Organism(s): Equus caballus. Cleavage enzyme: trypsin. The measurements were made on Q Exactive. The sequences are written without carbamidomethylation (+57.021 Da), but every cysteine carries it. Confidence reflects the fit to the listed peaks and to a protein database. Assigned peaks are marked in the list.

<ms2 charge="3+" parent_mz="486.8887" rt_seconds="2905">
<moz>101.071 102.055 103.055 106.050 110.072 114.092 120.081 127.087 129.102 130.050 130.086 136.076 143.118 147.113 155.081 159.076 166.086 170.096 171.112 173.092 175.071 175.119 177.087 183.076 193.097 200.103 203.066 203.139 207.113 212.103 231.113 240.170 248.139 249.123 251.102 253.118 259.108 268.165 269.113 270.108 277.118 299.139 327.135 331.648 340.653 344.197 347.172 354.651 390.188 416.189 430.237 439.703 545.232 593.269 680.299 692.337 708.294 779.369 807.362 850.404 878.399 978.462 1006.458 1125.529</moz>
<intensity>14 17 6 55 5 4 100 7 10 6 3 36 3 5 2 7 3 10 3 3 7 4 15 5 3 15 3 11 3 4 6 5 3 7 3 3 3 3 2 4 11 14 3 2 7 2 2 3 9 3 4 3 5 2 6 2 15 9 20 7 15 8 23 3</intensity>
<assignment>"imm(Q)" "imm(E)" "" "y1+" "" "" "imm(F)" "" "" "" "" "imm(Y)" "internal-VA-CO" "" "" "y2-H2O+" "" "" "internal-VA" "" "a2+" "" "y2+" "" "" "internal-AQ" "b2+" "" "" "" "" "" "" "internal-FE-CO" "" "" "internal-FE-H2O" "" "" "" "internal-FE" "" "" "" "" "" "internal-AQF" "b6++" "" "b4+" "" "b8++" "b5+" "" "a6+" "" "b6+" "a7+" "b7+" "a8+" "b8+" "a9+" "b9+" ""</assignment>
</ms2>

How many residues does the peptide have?
A total of 13 residues.

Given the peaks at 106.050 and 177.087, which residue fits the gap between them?
The residue matching the gap of 71.037 is alanine (A), residue mass 71.037.

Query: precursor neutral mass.
1457.644 Da, which is the difference m/z − 1.00728 multiplied by 3.

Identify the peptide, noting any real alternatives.
DSGREYVAQFEAS
Certainty: firm
Lower-ranked matches: none